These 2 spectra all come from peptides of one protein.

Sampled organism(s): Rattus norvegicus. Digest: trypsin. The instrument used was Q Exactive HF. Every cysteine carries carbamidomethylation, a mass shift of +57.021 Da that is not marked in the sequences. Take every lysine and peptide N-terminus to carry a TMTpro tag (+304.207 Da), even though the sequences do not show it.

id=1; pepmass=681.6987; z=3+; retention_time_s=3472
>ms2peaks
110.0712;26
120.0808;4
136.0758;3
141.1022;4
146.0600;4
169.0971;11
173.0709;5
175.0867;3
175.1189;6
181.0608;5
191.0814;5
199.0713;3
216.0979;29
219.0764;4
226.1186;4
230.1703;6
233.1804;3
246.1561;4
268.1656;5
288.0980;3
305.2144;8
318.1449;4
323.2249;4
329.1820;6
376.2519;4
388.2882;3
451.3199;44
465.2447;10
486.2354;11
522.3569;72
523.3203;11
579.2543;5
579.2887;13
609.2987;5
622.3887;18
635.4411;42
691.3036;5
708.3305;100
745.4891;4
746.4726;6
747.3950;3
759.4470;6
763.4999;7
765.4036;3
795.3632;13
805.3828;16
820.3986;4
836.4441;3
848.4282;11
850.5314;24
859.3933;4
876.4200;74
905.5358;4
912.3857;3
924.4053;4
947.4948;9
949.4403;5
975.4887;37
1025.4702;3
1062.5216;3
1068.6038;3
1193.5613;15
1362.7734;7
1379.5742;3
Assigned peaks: 451.3199 is y1 +K, 522.3569 is y2 +A, 635.4411 is y3 +L, 763.4999 is y4 +Q, 850.5314 is y5 +S, 1068.6038 is y6 +W[+31.9898], 465.2447 is b1 +C, 579.2887 is b2 +N, 708.3305 is b3 +E, 805.3828 is b4 +P, 876.4200 is b5 +A, 975.4887 is b6 +V, 1193.5613 is b7 +W[+31.9898], 745.4891 is y4-H2O, 746.4726 is y4-NH3, 691.3036 is b3-NH3, 859.3933 is b5-NH3, 848.4282 is a5, 947.4948 is a6, 141.1022 is int(PA-CO), 169.0971 is int(PA), 216.0979 is int(SQ), 268.1656 is int(PAV), 318.1449 is int(VW[+31.9898]), 329.1820 is int(SQL), 486.2354 is int(PAVW[+31.9898]), 305.2144 is whole tag
Likeliest peptide: CNEPAVW[+31.9898]SQLAK
Match probability: 90%

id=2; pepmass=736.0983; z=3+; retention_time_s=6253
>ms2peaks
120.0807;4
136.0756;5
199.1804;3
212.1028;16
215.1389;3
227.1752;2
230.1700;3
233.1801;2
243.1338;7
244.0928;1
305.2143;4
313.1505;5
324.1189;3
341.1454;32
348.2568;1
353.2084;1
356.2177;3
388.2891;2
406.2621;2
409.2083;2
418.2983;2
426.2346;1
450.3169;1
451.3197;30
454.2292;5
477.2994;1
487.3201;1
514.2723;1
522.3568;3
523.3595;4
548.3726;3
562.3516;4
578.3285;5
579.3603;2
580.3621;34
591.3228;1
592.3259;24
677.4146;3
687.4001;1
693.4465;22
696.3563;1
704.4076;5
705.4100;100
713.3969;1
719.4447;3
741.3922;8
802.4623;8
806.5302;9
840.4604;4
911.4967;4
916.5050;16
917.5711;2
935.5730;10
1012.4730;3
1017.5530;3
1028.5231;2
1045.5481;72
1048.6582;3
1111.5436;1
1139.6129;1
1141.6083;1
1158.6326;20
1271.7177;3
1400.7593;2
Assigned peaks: 451.3197 is y1 +K, 580.3621 is y2 +E, 693.4465 is y3 +L, 806.5302 is y4 +L, 935.5730 is y5 +E, 1048.6582 is y6 +I, 406.2621 is b1 +T, 477.2994 is b2 +A, 592.3259 is b3 +D, 705.4100 is b4 +L, 802.4623 is b5 +P, 916.5050 is b6 +N, 1045.5481 is b7 +E, 1158.6326 is b8 +L, 1271.7177 is b9 +I, 1400.7593 is b10 +E, 562.3516 is y2-H2O, 917.5711 is y5-H2O, 687.4001 is b4-H2O, 1028.5231 is b7-NH3, 1141.6083 is b8-NH3, 677.4146 is a4, 1017.5530 is a7, 199.1804 is int(LI-CO), 212.1028 is int(PN), 215.1389 is int(EL-CO), 227.1752 is int(LI), 243.1338 is int(EL), 244.0928 is int(NE), 341.1454 is int(PNE), 356.2177 is int(ELI), 454.2292 is int(LPNE), 696.3563 is int(PNELIE), 305.2143 is whole tag
Likeliest peptide: TADLPNELIELLEK
Match probability: 99%

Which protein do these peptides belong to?
Clathrin heavy chain 1 (Cltc, P11442).